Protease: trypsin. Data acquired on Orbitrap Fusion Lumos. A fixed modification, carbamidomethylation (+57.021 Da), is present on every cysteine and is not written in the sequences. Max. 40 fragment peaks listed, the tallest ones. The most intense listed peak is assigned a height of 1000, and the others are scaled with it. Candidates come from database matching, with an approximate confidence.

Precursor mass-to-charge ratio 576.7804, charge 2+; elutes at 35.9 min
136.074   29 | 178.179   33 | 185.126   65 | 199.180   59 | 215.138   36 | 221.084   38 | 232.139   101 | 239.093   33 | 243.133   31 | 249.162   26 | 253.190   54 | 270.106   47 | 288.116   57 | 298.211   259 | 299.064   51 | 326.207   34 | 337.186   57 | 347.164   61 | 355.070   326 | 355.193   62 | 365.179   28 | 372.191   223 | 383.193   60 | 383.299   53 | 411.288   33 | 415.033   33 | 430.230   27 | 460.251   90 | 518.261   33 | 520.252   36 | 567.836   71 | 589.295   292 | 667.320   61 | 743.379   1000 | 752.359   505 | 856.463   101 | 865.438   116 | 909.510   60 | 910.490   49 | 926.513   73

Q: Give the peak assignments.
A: 136.074 (Y immonium), 232.139 (y2), 270.106 (b3-H2O), 288.116 (b3), 347.164 (y3), 383.193 (b4-H2O), 460.251 (y4), 589.295 (y5), 752.359 (y6), 865.438 (y7)

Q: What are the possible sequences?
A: EGTLYELDGR
ID confidence: very strong, 99%

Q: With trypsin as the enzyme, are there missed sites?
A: Missed sites: 0.